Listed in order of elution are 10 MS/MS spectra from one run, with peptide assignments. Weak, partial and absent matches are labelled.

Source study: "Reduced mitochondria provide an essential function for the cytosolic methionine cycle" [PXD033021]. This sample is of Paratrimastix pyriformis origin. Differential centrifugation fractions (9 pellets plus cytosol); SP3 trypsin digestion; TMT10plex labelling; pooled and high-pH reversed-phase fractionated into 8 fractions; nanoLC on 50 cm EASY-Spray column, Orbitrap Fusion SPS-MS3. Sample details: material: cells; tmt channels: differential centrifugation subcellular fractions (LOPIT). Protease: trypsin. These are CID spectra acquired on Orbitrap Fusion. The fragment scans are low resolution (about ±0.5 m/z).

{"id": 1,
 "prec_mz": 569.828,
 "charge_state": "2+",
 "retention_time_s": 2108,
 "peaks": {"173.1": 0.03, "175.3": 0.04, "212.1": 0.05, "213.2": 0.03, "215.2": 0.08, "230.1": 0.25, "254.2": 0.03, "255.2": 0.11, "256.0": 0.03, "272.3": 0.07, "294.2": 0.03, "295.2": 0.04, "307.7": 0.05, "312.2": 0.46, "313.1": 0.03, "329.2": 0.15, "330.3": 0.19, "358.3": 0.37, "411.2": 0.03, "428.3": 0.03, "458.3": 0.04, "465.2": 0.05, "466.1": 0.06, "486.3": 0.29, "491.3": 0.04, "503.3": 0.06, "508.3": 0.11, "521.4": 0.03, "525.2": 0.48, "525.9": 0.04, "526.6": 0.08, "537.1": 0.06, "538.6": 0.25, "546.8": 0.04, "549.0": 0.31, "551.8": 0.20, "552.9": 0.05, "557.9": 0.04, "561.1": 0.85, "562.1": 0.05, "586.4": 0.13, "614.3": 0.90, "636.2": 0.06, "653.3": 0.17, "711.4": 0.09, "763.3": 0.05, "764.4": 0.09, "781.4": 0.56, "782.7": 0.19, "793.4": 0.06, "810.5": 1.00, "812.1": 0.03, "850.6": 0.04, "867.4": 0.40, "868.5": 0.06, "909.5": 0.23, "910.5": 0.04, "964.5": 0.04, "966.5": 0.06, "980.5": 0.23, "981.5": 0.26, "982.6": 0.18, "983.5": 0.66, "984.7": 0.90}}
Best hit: (tmt)-QQQPVGPR - 98%
Annotation: 329.2 (y3), 428.3 (y4), 525.2 (y5), 653.3 (y6), 781.4 (y7), 358.3 (b1), 486.3 (b2), 614.3 (b3), 711.4 (b4), 810.5 (b5), 867.4 (b6), 964.5 (b7), 254.2 (y2-H2O), 255.2 (y2-NH3), 411.2 (y4-NH3), 508.3 (y5-NH3), 764.4 (y7-NH3), 793.4 (b5-NH3), 330.3 (a1), 458.3 (a2), 586.4 (a3), 561.1 (precursor-H2O++), 868.5 (b6 iso1)

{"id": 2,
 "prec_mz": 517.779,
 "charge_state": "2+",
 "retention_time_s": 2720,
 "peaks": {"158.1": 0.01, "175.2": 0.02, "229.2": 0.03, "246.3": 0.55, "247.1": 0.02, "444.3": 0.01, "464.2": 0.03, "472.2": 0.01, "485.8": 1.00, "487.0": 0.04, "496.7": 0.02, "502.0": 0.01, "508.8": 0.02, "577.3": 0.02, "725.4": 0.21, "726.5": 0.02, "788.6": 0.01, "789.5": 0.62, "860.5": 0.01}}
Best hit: (tmt)-M(ox)LSPDAR - 50%
Annotation: 175.2 (y1), 246.3 (y2), 789.5 (b5), 860.5 (b6), 229.2 (y2-NH3), 508.8 (precursor-H2O++)

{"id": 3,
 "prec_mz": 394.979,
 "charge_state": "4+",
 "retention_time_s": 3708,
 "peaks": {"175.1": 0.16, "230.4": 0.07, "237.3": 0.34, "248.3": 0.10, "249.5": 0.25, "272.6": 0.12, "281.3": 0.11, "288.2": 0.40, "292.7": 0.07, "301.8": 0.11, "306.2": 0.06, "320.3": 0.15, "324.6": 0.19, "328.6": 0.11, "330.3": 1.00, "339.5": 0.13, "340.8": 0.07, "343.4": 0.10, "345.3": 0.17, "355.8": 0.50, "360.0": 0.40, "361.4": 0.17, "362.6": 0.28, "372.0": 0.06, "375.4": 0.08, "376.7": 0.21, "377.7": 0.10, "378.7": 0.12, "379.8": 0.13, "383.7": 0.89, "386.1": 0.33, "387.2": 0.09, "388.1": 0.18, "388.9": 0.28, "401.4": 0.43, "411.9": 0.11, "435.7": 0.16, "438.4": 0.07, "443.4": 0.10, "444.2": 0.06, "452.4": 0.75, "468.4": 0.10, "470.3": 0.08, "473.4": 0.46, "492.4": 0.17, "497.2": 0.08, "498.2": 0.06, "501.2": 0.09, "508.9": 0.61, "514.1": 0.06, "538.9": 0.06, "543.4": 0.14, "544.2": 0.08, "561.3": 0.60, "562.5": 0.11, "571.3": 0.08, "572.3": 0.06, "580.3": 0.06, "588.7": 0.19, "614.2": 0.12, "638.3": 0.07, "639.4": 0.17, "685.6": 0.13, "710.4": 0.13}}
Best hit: (tmt)-LTGHHQIC(cam)LLR - 98%
Annotation: 175.1 (y1), 288.2 (y2), 401.4 (y3), 561.3 (y4), 281.3 (y4++), 470.3 (y7++), 538.9 (y8++), 343.4 (b1), 501.2 (b3), 638.3 (b4), 452.4 (b6++), 508.9 (b7++), 588.7 (b8++), 543.4 (y4-H2O), 473.4 (a3), 562.5 (y4 iso1)

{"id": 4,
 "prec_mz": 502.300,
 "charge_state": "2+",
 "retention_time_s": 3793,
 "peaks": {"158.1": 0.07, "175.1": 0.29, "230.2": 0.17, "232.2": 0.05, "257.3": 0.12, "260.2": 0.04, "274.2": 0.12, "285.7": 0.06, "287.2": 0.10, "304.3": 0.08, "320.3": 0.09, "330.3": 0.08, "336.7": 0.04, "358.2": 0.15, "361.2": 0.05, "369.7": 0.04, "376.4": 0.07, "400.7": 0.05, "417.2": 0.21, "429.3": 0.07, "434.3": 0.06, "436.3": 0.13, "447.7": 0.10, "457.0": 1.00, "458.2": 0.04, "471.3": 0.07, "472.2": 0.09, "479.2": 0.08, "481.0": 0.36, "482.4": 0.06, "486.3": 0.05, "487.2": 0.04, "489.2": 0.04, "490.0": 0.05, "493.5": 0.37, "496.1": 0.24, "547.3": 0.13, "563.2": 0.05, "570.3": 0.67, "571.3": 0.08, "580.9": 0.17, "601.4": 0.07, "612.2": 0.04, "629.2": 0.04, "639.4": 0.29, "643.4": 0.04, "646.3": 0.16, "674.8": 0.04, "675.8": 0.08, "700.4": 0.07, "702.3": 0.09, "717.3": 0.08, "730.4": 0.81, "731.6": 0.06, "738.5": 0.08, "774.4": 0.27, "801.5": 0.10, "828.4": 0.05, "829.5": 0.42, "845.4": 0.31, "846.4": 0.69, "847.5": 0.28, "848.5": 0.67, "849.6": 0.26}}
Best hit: (tmt)-GAVLC(cam)VR - 95%
Annotation: 175.1 (y1), 274.2 (y2), 434.3 (y3), 547.3 (y4), 646.3 (y5), 717.3 (y6), 287.2 (b1), 358.2 (b2), 570.3 (b4), 730.4 (b5), 829.5 (b6), 158.1 (y1-NH3), 417.2 (y3-NH3), 700.4 (y6-NH3), 330.3 (a2), 429.3 (a3), 493.5 (precursor-H2O++), 571.3 (b4 iso1)

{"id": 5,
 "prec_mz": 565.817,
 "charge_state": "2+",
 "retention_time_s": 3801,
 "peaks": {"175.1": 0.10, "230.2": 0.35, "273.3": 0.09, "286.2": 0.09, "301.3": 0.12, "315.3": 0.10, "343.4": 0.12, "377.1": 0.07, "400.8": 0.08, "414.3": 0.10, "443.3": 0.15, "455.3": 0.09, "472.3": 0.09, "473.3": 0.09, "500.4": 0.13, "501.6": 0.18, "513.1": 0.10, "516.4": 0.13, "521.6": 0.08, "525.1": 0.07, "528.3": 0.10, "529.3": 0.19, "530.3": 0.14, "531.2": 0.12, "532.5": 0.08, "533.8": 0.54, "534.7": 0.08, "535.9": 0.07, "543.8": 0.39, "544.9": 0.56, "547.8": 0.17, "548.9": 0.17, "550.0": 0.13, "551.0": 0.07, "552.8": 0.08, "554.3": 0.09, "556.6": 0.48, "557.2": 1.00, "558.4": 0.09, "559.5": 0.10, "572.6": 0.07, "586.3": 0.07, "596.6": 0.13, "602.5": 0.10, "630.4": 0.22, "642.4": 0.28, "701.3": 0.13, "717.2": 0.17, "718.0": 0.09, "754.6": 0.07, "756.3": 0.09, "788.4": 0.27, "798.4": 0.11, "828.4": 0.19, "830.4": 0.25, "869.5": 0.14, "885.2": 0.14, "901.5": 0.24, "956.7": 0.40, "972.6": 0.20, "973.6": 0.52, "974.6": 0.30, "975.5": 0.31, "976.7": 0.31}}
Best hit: (tmt)-AINNWGAR - 95%
Annotation: 175.1 (y1), 717.2 (y6), 830.4 (y7), 301.3 (b1), 414.3 (b2), 528.3 (b3), 642.4 (b4), 828.4 (b5), 956.7 (b7), 286.2 (y3-NH3), 586.3 (y5-NH3), 273.3 (a1), 500.4 (a3), 556.6 (precursor-H2O++), 718.0 (y6 iso1)

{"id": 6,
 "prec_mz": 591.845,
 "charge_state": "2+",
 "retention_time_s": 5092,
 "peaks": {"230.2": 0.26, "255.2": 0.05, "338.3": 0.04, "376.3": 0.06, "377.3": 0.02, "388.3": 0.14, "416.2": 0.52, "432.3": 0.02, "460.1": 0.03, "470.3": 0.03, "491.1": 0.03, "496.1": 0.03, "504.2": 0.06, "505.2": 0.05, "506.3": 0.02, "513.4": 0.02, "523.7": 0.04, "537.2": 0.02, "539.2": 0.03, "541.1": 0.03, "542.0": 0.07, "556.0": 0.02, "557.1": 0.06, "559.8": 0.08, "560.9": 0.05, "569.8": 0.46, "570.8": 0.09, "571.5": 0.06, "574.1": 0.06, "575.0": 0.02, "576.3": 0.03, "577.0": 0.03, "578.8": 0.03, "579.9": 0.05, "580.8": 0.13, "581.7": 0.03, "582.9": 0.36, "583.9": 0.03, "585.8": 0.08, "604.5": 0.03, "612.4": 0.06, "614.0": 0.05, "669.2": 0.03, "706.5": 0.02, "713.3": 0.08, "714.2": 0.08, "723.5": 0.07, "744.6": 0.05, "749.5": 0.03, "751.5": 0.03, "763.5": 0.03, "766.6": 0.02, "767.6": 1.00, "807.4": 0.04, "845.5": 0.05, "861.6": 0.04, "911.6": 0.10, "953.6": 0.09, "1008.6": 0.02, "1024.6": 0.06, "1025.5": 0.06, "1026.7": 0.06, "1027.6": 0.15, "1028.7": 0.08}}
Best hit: (tmt)-WPVTPTPR - 70%
Annotation: 470.3 (y4), 767.6 (y7), 416.2 (b1), 513.4 (b2), 612.4 (b3), 713.3 (b4), 911.6 (b6), 1008.6 (b7), 255.2 (y2-NH3), 749.5 (y7-H2O), 388.3 (a1), 582.9 (precursor-H2O++)

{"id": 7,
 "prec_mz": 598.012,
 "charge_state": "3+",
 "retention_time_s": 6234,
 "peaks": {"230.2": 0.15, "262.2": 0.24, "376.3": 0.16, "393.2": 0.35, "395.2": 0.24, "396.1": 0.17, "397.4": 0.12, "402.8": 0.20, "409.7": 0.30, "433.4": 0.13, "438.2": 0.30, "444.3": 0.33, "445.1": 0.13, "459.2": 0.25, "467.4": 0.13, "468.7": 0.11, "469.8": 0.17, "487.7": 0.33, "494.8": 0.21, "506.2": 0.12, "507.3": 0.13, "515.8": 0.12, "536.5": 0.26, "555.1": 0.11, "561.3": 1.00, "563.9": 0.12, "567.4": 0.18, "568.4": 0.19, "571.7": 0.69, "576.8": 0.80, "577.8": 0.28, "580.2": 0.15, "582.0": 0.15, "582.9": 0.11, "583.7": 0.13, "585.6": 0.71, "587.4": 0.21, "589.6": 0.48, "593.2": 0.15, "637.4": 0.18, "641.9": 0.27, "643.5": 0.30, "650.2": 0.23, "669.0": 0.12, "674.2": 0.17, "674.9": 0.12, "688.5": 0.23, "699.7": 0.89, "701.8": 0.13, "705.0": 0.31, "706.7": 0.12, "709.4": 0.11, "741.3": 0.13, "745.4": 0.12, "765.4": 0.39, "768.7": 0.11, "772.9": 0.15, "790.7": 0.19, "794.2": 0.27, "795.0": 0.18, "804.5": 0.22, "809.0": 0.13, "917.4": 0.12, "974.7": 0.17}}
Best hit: (tmt)-YAQIVLGPAGC(cam)GK(tmt) - 90%
Annotation: 376.3 (y1), 433.4 (y2), 593.2 (y3), 650.2 (y4), 409.7 (y6++), 438.2 (y7++), 494.8 (y8++), 393.2 (b1), 804.5 (b5), 917.4 (b6), 459.2 (b6++), 974.7 (b7), 487.7 (b7++), 536.5 (b8++), 571.7 (b9++)

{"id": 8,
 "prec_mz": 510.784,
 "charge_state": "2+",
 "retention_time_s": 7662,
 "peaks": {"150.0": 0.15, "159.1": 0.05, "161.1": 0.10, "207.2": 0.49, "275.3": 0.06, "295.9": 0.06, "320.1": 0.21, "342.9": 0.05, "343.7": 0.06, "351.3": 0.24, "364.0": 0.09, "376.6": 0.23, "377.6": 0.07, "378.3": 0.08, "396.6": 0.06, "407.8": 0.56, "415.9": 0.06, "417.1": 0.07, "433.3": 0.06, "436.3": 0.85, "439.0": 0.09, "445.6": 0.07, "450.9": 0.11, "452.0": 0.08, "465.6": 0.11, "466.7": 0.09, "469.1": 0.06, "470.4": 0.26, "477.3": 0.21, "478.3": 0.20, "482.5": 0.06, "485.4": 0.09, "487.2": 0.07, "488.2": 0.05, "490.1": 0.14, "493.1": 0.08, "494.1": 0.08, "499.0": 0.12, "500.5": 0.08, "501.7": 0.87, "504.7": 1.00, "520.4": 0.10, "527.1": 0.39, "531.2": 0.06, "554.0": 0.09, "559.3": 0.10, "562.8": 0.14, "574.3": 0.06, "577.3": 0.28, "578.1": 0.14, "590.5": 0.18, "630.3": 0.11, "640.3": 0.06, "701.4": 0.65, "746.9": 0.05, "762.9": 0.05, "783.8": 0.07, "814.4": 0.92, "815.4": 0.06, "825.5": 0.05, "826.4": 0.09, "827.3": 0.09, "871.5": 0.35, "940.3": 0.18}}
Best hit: (tmt)-SLEAALGM - 75%
Annotation: 150.0 (y1), 320.1 (y3), 559.3 (b3), 630.3 (b4), 701.4 (b5), 814.4 (b6), 871.5 (b7), 531.2 (a3), 501.7 (precursor-H2O++), 815.4 (b6 iso1)

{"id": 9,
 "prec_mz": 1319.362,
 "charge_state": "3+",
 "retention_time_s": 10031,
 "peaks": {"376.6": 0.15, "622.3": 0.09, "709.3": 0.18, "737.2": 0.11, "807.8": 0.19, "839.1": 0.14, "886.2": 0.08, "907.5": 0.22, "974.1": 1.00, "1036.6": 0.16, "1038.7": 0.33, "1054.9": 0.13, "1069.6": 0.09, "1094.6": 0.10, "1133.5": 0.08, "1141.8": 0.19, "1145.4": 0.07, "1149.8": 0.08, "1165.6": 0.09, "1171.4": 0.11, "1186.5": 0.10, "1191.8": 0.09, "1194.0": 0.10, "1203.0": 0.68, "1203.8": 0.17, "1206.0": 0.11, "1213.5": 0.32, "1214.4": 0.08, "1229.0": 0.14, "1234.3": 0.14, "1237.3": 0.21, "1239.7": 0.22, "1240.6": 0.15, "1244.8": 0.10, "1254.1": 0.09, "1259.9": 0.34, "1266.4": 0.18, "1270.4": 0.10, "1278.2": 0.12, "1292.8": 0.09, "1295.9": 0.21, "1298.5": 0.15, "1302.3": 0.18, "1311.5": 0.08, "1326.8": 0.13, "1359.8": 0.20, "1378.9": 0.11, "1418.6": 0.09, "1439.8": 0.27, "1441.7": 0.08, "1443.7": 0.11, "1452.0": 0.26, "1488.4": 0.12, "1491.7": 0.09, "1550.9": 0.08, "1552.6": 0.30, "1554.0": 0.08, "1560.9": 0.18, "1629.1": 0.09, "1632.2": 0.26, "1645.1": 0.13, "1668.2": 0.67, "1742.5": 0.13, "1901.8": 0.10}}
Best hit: (tmt)-FNRPTQAFPEITSIDQITDLLSGQTDTDFVK(tmt) - 99%
Annotation: 376.6 (y1), 622.3 (y3), 1239.7 (y9), 1326.8 (y10), 1439.8 (y11), 1213.5 (y20++), 1270.4 (y21++), 1191.8 (b8), 974.1 (b15++), 1094.6 (b17++), 1145.4 (b18++), 1203.0 (b19++), 1452.0 (b24++), 1036.6 (y7-H2O), 1165.6 (y8-NH3), 1378.9 (b23-H2O++), 1550.9 (b26-H2O++), 1668.2 (b28++ or y13), 1240.6 (y9 iso1)

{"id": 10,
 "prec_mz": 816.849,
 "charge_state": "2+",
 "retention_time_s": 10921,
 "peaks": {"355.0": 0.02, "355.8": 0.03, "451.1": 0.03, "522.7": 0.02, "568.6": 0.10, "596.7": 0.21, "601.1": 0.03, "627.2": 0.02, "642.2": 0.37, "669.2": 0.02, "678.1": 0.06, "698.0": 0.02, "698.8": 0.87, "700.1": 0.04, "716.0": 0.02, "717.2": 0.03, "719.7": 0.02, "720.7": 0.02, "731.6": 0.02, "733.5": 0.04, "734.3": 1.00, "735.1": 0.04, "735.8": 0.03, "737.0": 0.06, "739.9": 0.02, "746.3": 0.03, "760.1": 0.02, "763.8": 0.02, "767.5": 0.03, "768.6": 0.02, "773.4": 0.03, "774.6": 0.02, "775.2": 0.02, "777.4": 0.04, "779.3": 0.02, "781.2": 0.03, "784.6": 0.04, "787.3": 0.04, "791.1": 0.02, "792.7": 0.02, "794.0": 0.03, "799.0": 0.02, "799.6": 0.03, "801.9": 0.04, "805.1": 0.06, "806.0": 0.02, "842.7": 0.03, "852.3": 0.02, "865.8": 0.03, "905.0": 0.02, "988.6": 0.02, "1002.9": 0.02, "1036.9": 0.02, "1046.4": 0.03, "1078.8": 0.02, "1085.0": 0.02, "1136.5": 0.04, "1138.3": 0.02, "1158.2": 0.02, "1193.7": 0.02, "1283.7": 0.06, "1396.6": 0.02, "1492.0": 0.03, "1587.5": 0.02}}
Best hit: unknown